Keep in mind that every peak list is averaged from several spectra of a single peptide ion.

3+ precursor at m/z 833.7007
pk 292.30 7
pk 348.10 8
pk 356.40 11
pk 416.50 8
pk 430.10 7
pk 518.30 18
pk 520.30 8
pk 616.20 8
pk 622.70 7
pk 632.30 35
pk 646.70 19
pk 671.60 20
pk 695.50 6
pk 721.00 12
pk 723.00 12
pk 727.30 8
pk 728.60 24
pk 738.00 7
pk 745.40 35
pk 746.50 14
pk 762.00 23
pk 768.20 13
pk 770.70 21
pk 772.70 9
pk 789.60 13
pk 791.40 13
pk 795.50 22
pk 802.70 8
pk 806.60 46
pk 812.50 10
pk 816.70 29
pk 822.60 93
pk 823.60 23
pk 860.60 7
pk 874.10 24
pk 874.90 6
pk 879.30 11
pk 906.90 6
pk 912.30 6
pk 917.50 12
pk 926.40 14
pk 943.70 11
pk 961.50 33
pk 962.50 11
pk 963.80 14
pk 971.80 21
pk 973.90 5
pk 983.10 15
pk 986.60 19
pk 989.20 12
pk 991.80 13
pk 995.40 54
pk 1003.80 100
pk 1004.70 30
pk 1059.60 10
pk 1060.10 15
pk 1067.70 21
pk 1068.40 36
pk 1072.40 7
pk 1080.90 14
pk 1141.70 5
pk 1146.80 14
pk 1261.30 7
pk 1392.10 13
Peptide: DSYKPPNGAEM(+15.99)M(+15.99)GQSELNTQNR [99%]
PTMs: oxidation on M11 and oxidation on M12
Calculated mass: 2498.0802 Da
Bond coverage: 9 of 21
Species: Schizosaccharomyces pombe
Stretches of unproven order: S2-Y3, P5-G8, A9-E10, M11-Q14, S15-E16, T19-R22
Annotated peaks:
| m/z | ion |
|---|---|
| 348.10 | b3-H2O |
| 430.10 | b8++ |
| 518.30 | y4 |
| 632.30 | y5 |
| 721.00 | y12++ |
| 727.30 | y6-H2O |
| 745.40 | y6 |
| 746.50 | y6 isotope |
| 795.50 | y21+++ |
| 961.50 | y8 |
| 962.50 | y8 isotope |
| 991.80 | b18++ |
| 1003.80 | y18++ |
| 1059.60 | b10 |
| 1067.70 | y19++ |

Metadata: organism=Schizosaccharomyces pombe. Which fragmentation method? CID. The fragment scans are low resolution (about ±0.5 m/z).